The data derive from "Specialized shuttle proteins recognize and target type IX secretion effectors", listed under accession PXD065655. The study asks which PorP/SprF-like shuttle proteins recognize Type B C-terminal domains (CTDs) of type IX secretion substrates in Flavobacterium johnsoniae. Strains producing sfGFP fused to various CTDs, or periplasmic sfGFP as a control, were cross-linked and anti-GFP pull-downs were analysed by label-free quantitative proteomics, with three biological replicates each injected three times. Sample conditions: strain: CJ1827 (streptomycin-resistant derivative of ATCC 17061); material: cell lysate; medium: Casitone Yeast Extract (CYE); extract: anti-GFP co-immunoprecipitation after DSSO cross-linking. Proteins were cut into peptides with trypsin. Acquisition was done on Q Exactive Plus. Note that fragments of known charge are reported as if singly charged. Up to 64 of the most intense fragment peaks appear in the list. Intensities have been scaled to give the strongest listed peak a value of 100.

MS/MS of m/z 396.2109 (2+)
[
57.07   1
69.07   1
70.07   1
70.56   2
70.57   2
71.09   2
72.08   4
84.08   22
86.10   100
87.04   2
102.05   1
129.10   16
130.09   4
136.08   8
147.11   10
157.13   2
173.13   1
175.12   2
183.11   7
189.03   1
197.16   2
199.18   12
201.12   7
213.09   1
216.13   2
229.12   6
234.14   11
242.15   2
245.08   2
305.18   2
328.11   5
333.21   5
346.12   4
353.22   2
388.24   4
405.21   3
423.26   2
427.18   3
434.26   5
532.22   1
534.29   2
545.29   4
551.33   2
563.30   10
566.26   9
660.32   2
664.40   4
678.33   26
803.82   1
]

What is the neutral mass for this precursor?
A neutral mass of 790.407 Da follows from (m/z − 1.00728) × 2.

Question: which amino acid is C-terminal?
Lysine, i.e. K.

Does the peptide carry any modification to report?
No reportable modification.

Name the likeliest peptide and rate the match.
1. LDETVSK - secure, 99%

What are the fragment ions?
147.11 (y1) | 234.14 (y2) | 333.21 (y3) | 434.26 (y4) | 563.30 (y5) | 678.33 (y6) | 229.12 (b2) | 129.10 (y1-H2O) | 130.09 (y1-NH3) | 216.13 (y2-H2O) | 545.29 (y5-H2O) | 660.32 (y6-H2O) | 201.12 (a2) | 245.08 (internal DE) | 328.11 (internal DET-H2O) | 346.12 (internal DET) | 72.08 (imm V) | 84.08 (imm K-NH3) | 86.10 (imm L/I) | 102.05 (imm E)

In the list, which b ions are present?
b2.

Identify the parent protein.
TonB-dependent receptor (BKM63_07250, A0A1J7BVF0), residues 213 to 219; it is shared, with other genes numbering 2.